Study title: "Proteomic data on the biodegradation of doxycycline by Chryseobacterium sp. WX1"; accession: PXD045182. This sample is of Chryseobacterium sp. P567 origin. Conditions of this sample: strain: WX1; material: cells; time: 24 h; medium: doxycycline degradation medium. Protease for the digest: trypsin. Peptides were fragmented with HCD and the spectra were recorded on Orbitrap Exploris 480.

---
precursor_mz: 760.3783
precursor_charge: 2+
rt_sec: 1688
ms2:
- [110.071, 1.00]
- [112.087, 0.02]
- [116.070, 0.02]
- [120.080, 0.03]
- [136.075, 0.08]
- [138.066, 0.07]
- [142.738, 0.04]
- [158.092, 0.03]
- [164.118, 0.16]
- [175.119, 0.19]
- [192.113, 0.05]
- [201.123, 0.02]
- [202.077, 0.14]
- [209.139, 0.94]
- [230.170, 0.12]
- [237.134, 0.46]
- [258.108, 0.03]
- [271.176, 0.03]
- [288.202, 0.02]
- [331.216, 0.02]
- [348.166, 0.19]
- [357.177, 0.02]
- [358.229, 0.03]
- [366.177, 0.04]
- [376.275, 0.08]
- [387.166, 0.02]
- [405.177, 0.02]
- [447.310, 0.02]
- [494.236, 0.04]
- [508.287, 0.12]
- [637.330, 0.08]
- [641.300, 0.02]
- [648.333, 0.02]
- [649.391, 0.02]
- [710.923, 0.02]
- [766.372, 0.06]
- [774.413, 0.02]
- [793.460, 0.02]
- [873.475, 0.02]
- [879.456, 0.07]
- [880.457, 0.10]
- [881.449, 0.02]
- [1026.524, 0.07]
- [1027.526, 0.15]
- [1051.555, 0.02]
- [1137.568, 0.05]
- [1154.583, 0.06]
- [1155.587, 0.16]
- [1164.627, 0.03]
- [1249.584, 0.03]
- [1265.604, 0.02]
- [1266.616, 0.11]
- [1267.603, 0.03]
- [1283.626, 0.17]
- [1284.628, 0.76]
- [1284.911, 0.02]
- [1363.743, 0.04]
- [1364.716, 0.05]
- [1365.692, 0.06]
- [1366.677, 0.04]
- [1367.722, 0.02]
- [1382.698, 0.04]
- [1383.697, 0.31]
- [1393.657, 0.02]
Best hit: HVEQFLEEGYLR
Estimated probability: 50%
Could also be: HVEQFIEEGYLR [50%]
Precursor neutral mass: 1518.742 Da
Labelled peaks, taking the likeliest candidate:
| m/z | ion |
|---|---|
| 110.071 | imm(H) |
| 112.087 | imm(R-NH3) |
| 120.080 | imm(F) |
| 136.075 | imm(Y) |
| 158.092 | y1-NH3 |
| 175.119 | y1 |
| 209.139 | a2 |
| 237.134 | b2 |
| 258.108 | int(EQ) |
| 271.176 | y2-NH3 |
| 288.202 | y2 |
| 348.166 | b3-H2O |
| 357.177 | int(VEQ) |
| 366.177 | b3 |
| 387.166 | int(EQF-H2O) |
| 405.177 | int(EQF) |
| 494.236 | b4 |
| 508.287 | y4 |
| 637.330 | y5 |
| 641.300 | b5 |
| 766.372 | y6 |
| 879.456 | y7 |
| 1026.524 | y8 |
| 1154.583 | y9 |
| 1265.604 | y10-H2O |
| 1283.626 | y10 |
| 1382.698 | y11 |